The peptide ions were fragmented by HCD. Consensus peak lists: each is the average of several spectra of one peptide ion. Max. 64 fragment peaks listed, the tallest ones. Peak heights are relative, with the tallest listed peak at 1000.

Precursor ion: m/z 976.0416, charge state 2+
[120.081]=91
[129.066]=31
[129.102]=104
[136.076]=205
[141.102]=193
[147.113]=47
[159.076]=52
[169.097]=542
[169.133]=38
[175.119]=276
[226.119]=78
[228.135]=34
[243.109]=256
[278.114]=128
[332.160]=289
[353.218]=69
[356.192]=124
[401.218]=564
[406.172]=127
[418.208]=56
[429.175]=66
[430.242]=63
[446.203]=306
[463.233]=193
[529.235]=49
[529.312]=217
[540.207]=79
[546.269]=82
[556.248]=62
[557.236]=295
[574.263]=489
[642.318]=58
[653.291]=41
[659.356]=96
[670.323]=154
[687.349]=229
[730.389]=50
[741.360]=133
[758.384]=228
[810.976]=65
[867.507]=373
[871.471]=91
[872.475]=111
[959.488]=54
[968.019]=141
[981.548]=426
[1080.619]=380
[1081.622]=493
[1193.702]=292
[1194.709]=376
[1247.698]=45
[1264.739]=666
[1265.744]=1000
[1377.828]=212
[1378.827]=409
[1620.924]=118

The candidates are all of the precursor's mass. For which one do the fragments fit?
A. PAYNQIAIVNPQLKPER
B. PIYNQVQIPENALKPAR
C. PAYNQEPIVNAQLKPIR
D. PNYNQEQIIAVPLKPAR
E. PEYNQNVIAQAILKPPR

A, namely PAYNQIAIVNPQLKPER. b and y ions matched in the spectrum: 16 for A, 1 for B, 6 for C, 1 for D and 1 for E.

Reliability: 0.99
Annotation: 175.12 -> y1, 401.22 -> y3, 529.31 -> y4, 867.51 -> y7, 981.55 -> y8, 1080.62 -> y9, 1193.70 -> y10, 1264.74 -> y11, 1377.83 -> y12, 169.10 -> b2, 332.16 -> b3, 446.20 -> b4, 574.26 -> b5, 687.35 -> b6, 758.38 -> b7, 871.47 -> b8, 429.18 -> b4-NH3, 556.25 -> b5-H2O, 557.24 -> b5-NH3, 670.32 -> b6-NH3, 741.36 -> b7-NH3, 141.10 -> a2, 418.21 -> a4, 546.27 -> a5, 659.36 -> a6, 730.39 -> a7, 226.12 -> int PQ, 243.11 -> int NQ, 278.11 -> int YN, 356.19 -> int NQI, 406.17 -> int YNQ, 136.08 -> Y immonium, 1081.62 -> y9 13C, 1194.71 -> y10 13C, 1265.74 -> y11 13C